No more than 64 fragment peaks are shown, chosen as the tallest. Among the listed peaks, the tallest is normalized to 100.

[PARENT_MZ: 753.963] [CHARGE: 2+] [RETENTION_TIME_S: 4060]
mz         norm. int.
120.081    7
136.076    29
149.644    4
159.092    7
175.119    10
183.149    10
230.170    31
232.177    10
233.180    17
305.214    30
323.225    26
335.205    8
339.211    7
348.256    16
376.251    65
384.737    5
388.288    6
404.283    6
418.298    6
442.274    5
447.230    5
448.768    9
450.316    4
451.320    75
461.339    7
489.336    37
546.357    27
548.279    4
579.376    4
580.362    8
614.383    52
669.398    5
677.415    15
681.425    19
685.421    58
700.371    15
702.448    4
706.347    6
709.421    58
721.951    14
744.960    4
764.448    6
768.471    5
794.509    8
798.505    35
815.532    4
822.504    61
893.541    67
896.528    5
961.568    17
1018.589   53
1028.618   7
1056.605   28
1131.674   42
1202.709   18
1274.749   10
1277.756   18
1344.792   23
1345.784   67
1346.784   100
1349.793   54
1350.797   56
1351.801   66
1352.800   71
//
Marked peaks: imm. Y = 136.076; tag ion = 305.214; a1 = 348.256; b1 = 376.251; y1 = 451.320; a2 = 461.339; b2 = 489.336; b3 = 546.357; y2 = 614.383; a4 = 681.425; y3 = 685.421; b4 = 709.421; parent-H2O++ = 744.960; a5 = 794.509; y4 = 798.505; b5 = 822.504; b6 = 893.541; y5 = 961.568; y6 = 1018.589; b7 = 1056.605; y7 = 1131.674
Rank 1: [TMTpro]-ALGYLAYK[TMTpro] (confidence 99%)
Elemental formula: C60[13C]14H117N11[15N]4O17
Monoisotopic mass: 1505.9103 Da
Share of listed intensity explained: 51%
Source protein: CDGSH iron-sulfur domain-containing protein 1 (Cisd1, Q91WS0)
Measured neutral mass: 1505.911 Da
Peptide ends: one end was not made by the enzyme

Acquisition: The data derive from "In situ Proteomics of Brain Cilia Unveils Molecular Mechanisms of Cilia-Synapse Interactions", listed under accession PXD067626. Origin (species): Mus musculus. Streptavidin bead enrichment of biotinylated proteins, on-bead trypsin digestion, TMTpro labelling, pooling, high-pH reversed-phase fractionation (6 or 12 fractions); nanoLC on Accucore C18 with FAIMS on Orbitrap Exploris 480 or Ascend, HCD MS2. Conditions of this sample: extract: streptavidin-enriched biotinylated proteins; fraction: fraction 10. The sample was digested using trypsin. Ions fragmented via HCD.